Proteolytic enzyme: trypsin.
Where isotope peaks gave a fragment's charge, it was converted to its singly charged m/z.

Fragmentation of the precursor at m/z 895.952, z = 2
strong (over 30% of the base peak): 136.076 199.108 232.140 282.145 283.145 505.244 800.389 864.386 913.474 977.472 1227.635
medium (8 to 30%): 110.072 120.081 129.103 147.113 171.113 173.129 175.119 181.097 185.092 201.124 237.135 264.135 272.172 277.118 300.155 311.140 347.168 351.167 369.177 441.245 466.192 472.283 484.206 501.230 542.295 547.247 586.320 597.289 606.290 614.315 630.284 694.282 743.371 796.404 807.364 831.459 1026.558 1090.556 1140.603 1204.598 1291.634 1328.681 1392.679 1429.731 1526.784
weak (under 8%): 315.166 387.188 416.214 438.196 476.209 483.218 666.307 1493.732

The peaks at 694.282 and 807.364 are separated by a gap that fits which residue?
Gap of 113.082 observed, consistent with residue mass 113.084 for leucine or isoleucine (L/I).

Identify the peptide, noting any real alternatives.
LSPTTSNLLGLM(ox)AEN(deam)GR (confidence 0.99)

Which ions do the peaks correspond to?
800.389 (y8-CH4SO) | 864.386 (y8) | 232.140 (y2) | 913.474 (y9-CH4SO) | 977.472 (y9) | 1227.635 (b12-NH3) | 282.145 (internal PTT-H2O) | 1328.681 (y13-CH4SO) | 1140.603 (y11-CH4SO) | 1026.558 (y10-CH4SO) | 547.247 (y5) | 1291.634 (y12) | 614.315 (internal PTTSNL) | 1090.556 (y10) | 694.282 (y6) | 630.284 (y6-CH4SO) | 1392.679 (y13) | 347.168 (y3) | 1204.598 (y11) | 175.119 (y1) | 807.364 (y7) | 501.230 (internal PTTSN) | 743.371 (y7-CH4SO) | 201.124 (b2) | 1526.784 (y15-CH4SO) | 173.129 (a2) | 1429.731 (y14-CH4SO) | 300.155 (internal PTT) | 387.188 (internal SPTT) | 476.209 (y4) | 315.166 (internal SNL) | 416.214 (internal TSNL) | 1493.732 (y14)

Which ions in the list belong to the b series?
b2.

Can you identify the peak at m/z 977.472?
That's y9 at m/z 977.472, in other words the last 9 residues (LGLMAENGR), charge 1+.

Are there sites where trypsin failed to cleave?
None present.

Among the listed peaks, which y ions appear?
y1, y2, y3, y4, y5, y6, y7, y8, y9, y10, y11, y12, y13 and y14.